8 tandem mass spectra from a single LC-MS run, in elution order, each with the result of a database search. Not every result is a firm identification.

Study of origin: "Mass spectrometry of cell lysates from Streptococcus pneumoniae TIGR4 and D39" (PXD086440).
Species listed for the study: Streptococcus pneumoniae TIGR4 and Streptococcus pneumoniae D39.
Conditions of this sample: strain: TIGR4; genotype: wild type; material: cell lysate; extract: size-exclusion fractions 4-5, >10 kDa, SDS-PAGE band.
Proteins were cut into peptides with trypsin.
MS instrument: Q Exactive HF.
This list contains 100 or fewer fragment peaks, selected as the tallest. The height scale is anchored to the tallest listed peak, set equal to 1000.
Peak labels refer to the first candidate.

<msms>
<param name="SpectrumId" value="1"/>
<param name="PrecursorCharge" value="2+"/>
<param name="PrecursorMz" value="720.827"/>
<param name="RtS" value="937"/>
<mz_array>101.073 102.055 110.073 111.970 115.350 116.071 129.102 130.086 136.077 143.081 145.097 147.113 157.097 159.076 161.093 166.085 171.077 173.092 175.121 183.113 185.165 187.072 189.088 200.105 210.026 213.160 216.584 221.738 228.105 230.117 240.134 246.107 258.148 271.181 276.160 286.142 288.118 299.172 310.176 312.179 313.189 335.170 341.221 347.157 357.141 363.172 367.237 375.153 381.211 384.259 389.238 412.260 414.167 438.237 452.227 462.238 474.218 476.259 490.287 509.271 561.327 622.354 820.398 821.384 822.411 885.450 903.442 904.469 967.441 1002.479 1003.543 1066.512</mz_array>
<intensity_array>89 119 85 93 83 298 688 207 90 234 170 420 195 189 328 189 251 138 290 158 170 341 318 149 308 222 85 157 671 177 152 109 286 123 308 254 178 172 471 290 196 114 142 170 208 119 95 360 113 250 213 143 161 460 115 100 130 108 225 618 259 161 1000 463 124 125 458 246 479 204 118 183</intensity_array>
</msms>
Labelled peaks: 147.113 y1, 276.160 y2, 389.238 y3, 490.287 y4, 561.327 y5, 820.398 y8, 967.441 y9, 1066.512 y10, 189.088 b2, 246.107 b3, 375.153 b4, 474.218 b5, 129.102 y1-H2O, 130.086 y1-NH3, 258.148 y2-H2O, 903.442 y9-CH4SO, 171.077 b2-H2O, 357.141 b4-H2O, 161.093 a2, 347.157 a4, 286.142 internal-GEV, 288.118 internal-TGE, 102.055 E immonium
Top candidate: STGEVM[Oxidation]GSDATLEK
Est. probability: 99%
Other possibilities: none
Stretches of unproven order: S1-T2, G7-D9

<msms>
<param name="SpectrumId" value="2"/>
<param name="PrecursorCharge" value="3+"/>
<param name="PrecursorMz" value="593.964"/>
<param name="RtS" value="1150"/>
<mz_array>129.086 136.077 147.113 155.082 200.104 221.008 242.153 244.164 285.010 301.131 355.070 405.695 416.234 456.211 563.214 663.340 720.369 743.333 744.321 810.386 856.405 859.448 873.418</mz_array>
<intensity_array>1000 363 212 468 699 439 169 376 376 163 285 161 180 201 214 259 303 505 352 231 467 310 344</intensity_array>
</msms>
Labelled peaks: 147.113 y1, 743.333 y7, 856.405 y8, 663.340 b6, 810.386 b7, 405.695 b7²⁺, 136.077 Y immonium
Top candidate: KYVSQGM[Oxidation]ILSAEHDGK as its M+1 isotope
Est. probability: 85%
Other possibilities: none
Stretches of unproven order: K1-G6, S10-G15

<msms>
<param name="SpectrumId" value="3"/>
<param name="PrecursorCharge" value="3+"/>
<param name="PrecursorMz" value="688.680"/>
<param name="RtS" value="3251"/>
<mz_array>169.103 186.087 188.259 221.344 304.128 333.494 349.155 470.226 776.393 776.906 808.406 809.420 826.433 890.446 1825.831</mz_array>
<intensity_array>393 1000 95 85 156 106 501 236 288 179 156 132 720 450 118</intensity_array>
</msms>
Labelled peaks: 890.446 y7, 808.406 y14²⁺, 186.087 b2, 349.155 b3, 470.226 internal-PVGTD
Top candidate: ANYVPVGTDQKPM[Oxidation]IEQTR as its M+1 isotope
Est. probability: 60%
Other possibilities: none

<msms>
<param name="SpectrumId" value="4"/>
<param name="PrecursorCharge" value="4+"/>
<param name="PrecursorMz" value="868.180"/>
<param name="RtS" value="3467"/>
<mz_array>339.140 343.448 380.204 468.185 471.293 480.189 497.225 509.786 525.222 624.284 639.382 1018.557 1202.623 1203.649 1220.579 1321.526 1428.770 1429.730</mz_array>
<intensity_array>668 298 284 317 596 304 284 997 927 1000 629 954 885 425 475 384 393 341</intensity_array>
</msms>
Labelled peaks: 471.293 y4, 639.382 y6, 1018.557 y10, 509.786 y10²⁺, 1428.770 y14, 339.140 b3, 525.222 b4, 624.284 b5, 497.225 a4
Top candidate: SNHWVPDSRPEEPSPQPTPEPSPGPQPAPNLK
Est. probability: 40%
Other possibilities: SNHWVPDSRPEQPSPQPTPEPSPGPQPAPNLK as its M+1 isotope (prob. 15%)
More than one sequence is compatible with the scan.

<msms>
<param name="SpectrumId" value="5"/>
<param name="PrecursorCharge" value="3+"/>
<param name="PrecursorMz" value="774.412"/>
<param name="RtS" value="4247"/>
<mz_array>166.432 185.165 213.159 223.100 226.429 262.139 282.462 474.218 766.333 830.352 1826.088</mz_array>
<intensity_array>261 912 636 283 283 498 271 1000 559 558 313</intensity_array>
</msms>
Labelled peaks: 262.139 y2, 474.218 y4, 830.352 y8, 213.159 b2, 185.165 a2
Top candidate: VIAPTDPDRVVTIIGNANPDDK as its M+1 isotope
Est. probability: 60%
Other possibilities: none

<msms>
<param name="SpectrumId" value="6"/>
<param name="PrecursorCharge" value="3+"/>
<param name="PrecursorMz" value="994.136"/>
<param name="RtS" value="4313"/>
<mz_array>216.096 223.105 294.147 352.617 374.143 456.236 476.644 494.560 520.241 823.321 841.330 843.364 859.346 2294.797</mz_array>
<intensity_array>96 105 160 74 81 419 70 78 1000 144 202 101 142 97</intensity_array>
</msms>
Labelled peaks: 294.147 y2, 520.241 y4, 859.346 b8, 841.330 b8-H2O, 216.096 internal-QS
Top candidate: SDEHSTTTPSTQSQVDFATNVLIPEM[Oxidation]K as its M+1 isotope
Est. probability: 55%
Other possibilities: none

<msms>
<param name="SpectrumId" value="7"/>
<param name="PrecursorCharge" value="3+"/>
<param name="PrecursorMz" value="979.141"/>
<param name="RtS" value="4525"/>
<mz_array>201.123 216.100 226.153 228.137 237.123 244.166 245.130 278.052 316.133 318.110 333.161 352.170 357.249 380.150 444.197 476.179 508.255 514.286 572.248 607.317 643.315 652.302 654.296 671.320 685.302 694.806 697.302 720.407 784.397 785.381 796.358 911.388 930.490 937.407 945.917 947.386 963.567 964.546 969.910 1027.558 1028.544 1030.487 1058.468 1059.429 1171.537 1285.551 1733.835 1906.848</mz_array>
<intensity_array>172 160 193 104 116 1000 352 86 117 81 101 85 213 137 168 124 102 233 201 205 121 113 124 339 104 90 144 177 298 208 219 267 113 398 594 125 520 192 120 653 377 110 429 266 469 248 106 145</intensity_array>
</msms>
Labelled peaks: 244.166 y2, 357.249 y3, 1027.558 y9, 514.286 y9²⁺, 697.302 b7, 796.358 b8, 911.388 b9, 1058.468 b10, 1171.537 b11, 1906.848 b17, 963.567 y9-CH4SO, 685.302 b13-NH3²⁺, 316.133 internal-PM[Oxidation]A, 572.248 internal-PM[Oxidation]AQQ, 671.320 internal-PM[Oxidation]AQQV
Top candidate: TSNAEGHVDFINTYDLEPM[Oxidation]AQQVIPK as its M+2 isotope
Est. probability: 90%
Other possibilities: none
Stretches of unproven order: T1-H7, N12-E17, P18-V23, P25-K26

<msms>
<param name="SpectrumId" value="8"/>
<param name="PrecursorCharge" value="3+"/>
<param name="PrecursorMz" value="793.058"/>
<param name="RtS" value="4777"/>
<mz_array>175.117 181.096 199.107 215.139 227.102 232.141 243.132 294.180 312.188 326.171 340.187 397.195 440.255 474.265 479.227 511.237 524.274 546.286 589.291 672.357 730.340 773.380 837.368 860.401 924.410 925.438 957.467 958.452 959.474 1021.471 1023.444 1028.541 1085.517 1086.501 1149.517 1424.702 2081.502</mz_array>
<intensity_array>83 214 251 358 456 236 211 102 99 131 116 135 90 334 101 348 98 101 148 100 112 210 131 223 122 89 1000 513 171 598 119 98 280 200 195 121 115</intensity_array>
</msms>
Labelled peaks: 175.117 y1, 232.141 y2, 181.096 y3²⁺, 474.265 y4, 589.291 y5, 837.368 y7, 924.410 y8, 1021.471 y9, 511.237 y9²⁺, 1149.517 y11, 243.132 b2, 773.380 y7-CH4SO, 1085.517 y11-CH4SO, 1424.702 y14-CH4SO, 860.401 y16-NH3²⁺, 326.171 b3-H2O, 524.274 b5-H2O, 215.139 a2, 199.107 internal-TP, 227.102 internal-PE, 294.180 internal-LTP-H2O, 312.188 internal-LTP, 340.187 internal-PEI
Top candidate: ELTPTVTFPEIGAPSTM[Oxidation]DLEGR
Est. probability: 80%
Other possibilities: ELTPTISFPEIGAPSTM[Oxidation]DLEGR (prob. 10%)
More than one sequence is compatible with the scan.